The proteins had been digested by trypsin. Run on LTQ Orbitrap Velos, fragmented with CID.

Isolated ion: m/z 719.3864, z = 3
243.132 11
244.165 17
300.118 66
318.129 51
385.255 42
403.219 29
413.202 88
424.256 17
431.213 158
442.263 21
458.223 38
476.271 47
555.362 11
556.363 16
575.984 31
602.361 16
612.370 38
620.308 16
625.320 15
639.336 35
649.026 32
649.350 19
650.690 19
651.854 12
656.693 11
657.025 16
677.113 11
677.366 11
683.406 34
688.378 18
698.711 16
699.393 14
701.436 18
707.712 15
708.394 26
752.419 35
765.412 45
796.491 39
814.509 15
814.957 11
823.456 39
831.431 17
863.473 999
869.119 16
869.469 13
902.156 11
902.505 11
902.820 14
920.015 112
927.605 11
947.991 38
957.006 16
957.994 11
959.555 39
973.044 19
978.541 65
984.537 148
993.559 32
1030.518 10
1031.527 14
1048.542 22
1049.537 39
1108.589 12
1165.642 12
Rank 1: STELPVPVFDTLAEAVKDPK
Certainty: good
Calculated mass: 2155.1413 Da
Matched intensity: 64%
Cleavages seen: 6 of 19
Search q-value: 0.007
Neutral mass: 2155.137 Da
Order not shown by the fragments: S1-T2, P5-V6, P7-V8, F9-D18, P19-K20
Fragment annotation: 244.17 y2, 765.41 y14++, 863.47 y16++, 920.02 y17++, 984.54 y18++, 656.69 y18+++, 318.13 b3, 431.21 b4, 823.46 b8, 957.01 b18++, 300.12 b3-H2O, 413.20 b4-H2O, 947.99 b18-H2O++, 403.22 a4, 243.13 internal EL, 657.03 y18+++ iso1